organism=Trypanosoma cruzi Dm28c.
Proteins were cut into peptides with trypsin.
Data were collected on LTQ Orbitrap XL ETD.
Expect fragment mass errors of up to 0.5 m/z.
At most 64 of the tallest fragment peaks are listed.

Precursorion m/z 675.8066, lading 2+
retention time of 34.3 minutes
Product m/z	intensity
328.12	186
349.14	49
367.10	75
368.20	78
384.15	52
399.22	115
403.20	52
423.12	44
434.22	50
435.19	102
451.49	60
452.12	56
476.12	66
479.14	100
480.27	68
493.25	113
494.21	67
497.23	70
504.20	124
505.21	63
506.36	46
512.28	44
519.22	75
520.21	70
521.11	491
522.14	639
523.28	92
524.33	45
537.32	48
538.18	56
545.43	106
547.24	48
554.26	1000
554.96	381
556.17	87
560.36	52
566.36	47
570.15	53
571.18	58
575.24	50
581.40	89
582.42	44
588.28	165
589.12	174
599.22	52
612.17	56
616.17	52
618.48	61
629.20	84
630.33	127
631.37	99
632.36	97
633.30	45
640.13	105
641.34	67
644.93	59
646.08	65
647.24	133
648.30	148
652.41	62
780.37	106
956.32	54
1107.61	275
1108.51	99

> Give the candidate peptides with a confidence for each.
* NEPTEQAGYWR 99%

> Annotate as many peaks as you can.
{"554.26": "y9++ or b5-NH3", "1107.61": "y9", "545.43": "y9-H2O++", "780.37": "y6", "1108.51": "y9 M+1", "581.40": "y4", "652.41": "y5", "571.18": "b5", "582.42": "y4 M+1"}